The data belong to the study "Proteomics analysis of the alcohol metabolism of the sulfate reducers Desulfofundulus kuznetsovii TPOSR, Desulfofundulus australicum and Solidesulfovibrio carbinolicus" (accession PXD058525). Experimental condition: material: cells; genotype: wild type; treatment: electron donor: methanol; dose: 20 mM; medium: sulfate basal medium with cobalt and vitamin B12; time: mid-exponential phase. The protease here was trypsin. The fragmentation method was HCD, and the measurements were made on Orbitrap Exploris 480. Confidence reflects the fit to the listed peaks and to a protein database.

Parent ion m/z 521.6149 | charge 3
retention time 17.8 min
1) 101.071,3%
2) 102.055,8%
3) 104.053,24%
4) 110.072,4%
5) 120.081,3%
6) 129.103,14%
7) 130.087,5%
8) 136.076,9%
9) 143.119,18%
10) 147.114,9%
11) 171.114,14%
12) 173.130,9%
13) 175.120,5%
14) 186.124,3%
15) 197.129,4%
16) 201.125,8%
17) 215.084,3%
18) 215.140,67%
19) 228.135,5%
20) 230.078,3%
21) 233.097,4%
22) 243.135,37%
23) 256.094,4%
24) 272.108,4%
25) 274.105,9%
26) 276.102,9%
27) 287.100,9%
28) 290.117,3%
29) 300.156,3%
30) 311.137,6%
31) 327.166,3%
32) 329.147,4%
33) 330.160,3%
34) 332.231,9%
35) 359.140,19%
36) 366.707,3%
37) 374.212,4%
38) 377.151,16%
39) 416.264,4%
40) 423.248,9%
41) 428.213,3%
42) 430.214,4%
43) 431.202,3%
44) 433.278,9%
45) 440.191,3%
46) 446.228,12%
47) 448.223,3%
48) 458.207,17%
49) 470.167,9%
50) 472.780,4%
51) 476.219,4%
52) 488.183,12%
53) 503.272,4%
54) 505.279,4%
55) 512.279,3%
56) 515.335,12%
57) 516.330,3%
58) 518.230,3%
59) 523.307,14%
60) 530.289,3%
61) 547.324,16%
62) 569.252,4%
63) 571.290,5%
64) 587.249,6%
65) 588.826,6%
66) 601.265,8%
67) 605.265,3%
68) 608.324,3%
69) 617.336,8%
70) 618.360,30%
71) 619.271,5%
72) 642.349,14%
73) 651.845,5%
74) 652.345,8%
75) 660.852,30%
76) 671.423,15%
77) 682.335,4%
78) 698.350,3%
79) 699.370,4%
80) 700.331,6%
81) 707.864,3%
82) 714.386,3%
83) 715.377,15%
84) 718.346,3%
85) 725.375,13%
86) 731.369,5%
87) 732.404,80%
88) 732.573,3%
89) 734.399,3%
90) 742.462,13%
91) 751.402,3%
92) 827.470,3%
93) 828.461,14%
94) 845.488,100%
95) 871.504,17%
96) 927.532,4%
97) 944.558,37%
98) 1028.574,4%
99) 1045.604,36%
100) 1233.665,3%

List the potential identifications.
IESGMTVLNANTGKK
Confidence: firm, 99%
Lower-ranked matches: none found

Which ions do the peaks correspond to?
y(1) +K 147.114
y(3) +GK 332.231
y(4) +T 433.278
y(5) +N 547.324
y(6) +A 618.360
y(7) +N 732.404
y(7)^2+ 366.707
y(8) +L 845.488
y(8)^2+ 423.248
y(9) +V 944.558
y(9)^2+ 472.780
y(10) +T 1045.604
y(10)^2+ 523.307
y(11)^2+ +M 588.826
y(12) +G 1233.665
y(12)^2+ 617.336
y(13)^2+ +S 660.852
y(14)^2+ +E 725.375
b(2) +IE 243.135
b(5) +SGM 518.230
b(7) +TV 718.346
y(1)-H2O 129.103
y(1)-NH3 130.087
y(7)-H2O 714.386
y(7)-NH3 715.377
y(8)-H2O 827.470
y(8)-NH3 828.461
y(9)-NH3 927.532
y(10)-NH3 1028.574
y(13)-H2O^2+ 651.845
y(13)-NH3^2+ 652.345
b(6)-H2O 601.265
b(7)-H2O 700.331
a(2) 215.140
int. TV-CO 173.130
int. GK 186.124
int. TV 201.125
int. MT-H2O 215.084
int. LN 228.135
int. MT 233.097
int. ESG-H2O 256.094
int. GMT-H2O 272.108
int. ESG 274.105
int. SGM 276.102
int. GMT 290.117
int. SGMT 377.151
imm(E) 102.055
imm(M) 104.053
Likely also present: AVEAGVVAVAR, 2+, precursor 521.31. Ions: b(2) 171.114, y(1) 175.120, b(3) 300.156, y(4) 416.264, b(5) 428.213, y(5) 515.335, y(7) 671.423, y(8) 742.462, y(9) 871.504